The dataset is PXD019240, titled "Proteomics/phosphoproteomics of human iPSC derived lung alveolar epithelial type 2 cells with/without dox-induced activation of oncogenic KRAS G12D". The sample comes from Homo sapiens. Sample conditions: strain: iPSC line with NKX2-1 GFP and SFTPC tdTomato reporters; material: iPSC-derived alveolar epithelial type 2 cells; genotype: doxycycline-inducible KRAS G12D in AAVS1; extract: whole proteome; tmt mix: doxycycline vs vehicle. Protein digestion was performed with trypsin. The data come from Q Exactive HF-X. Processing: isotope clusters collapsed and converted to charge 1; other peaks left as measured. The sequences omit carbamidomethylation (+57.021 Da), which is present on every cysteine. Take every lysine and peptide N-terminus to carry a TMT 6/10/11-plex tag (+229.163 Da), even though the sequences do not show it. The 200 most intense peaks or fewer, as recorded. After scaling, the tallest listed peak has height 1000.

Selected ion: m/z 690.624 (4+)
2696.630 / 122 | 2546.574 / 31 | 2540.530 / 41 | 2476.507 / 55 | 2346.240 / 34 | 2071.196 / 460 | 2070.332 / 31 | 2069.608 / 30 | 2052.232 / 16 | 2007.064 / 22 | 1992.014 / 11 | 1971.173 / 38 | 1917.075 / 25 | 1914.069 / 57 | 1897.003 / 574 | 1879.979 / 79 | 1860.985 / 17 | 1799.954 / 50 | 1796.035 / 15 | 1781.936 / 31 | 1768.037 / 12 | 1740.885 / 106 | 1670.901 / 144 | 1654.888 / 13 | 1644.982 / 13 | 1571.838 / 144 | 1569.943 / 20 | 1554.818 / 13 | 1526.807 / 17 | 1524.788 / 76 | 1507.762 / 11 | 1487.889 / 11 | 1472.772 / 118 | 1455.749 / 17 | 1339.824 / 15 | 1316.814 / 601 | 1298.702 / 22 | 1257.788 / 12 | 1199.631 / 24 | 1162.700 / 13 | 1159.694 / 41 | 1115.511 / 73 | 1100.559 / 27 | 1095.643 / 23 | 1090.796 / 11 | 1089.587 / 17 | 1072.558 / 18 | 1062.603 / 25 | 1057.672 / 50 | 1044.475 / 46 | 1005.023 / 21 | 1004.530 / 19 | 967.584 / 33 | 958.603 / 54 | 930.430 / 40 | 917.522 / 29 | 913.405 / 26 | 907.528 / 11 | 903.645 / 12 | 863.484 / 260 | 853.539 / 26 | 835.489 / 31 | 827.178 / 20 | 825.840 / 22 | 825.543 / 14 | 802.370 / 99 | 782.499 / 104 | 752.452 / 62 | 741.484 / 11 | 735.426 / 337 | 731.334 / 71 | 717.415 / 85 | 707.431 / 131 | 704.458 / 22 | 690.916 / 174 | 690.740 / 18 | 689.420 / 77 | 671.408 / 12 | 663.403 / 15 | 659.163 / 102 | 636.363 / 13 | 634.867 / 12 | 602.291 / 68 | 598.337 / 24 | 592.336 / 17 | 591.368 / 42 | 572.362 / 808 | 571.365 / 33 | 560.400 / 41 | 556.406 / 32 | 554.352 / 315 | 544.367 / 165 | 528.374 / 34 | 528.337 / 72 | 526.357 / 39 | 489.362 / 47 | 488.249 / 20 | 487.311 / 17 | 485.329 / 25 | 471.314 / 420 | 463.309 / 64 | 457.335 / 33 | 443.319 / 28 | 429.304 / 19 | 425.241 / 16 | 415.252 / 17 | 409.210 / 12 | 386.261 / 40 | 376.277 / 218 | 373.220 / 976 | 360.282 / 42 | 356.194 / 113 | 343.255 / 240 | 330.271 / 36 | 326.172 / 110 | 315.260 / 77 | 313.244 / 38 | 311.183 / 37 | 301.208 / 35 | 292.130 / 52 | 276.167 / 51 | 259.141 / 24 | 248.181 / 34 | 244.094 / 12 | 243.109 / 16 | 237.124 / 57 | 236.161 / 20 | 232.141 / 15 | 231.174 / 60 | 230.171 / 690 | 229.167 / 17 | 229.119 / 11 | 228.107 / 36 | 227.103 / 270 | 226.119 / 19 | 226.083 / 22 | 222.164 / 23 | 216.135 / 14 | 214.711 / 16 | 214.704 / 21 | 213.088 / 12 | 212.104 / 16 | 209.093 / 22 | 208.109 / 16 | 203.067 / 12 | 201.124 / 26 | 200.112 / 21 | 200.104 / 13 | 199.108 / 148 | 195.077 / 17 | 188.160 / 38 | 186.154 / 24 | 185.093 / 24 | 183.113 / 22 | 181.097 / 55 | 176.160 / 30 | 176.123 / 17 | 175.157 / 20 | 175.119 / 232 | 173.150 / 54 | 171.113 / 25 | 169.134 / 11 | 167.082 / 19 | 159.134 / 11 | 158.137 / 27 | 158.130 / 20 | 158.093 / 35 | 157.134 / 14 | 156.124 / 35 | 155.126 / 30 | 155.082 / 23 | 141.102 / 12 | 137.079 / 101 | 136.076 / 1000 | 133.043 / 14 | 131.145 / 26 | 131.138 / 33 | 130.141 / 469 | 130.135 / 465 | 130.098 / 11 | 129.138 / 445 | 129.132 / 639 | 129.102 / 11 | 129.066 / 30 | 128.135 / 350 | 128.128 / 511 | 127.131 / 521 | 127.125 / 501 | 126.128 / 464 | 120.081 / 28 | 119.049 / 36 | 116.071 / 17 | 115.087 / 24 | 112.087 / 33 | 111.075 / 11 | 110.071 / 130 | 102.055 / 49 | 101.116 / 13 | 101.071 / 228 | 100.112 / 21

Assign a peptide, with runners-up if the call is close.
LQTYQPEVVKANQAENDPTR, 0.99

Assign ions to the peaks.
Y immonium: 136.076
y(3): 373.220
b(3): 572.362
whole tag: 230.171
tag reporter: 129.132
y(15): 1897.003
tag reporter: 127.131
tag reporter: 128.128
tag reporter: 127.125
tag reporter: 130.141
tag reporter: 130.135
tag reporter: 126.128
tag reporter: 129.138
b(2): 471.314
tag reporter: 128.135
b(4): 735.426
b(3)-18: 554.352
internal PE: 227.103
b(5): 863.484
b(1): 343.255
y(1): 175.119
Q immonium: 101.071
a(3): 544.367
internal PT: 199.108
y(12): 1571.838
y(13): 1670.901
a(4): 707.431
y(11): 1472.772
y(3)-17: 356.194
internal PEV: 326.172
internal PEVVK: 782.499
Y immonium 13C: 137.079
y(7): 802.370
b(4)-18: 717.415
y(15)-17: 1879.979
a(1): 315.260
y(10): 1115.511
y(6): 731.334
y(5): 602.291
whole tag 13C: 231.174
internal PT-18: 181.097
internal YQ: 292.130
y(2): 276.167
y(14): 1799.954
E immonium: 102.055
y(9): 1044.475
y(8): 930.430
internal PE 13C: 228.107
y(1)-17: 158.093
internal VKA: 528.374
tag reporter: 131.138
internal VK: 457.335
R-17 immonium: 112.087
internal VVK: 556.406
y(14)-18: 1781.936
a(5): 835.489
a(2): 443.319
internal EV-28: 201.124
tag reporter: 131.145
internal PEVVKA: 853.539
y(8)-17: 913.405
internal PT-28: 171.113
y(2)-17: 259.141
internal DP-28: 185.093
y(16)-18: 2007.064
internal EN-18: 226.083
internal PE-18: 209.093
internal PT 13C: 200.112
y(16)-17(2+) 13C: 1005.023
y(4): 488.249
y(16)-17(2+): 1004.530
internal QP: 226.119
internal KA: 429.304
b(7)-17: 1072.558
y(1) 13C: 176.123
y(11)-17: 1455.749
b(7): 1089.587
internal NQ: 243.109
internal PEVV: 425.241
internal QA: 200.104
b(10): 1644.982
y(12)-17: 1554.818
internal KANQ: 671.408
internal DP: 213.088
internal EN: 244.094
internal EV: 229.119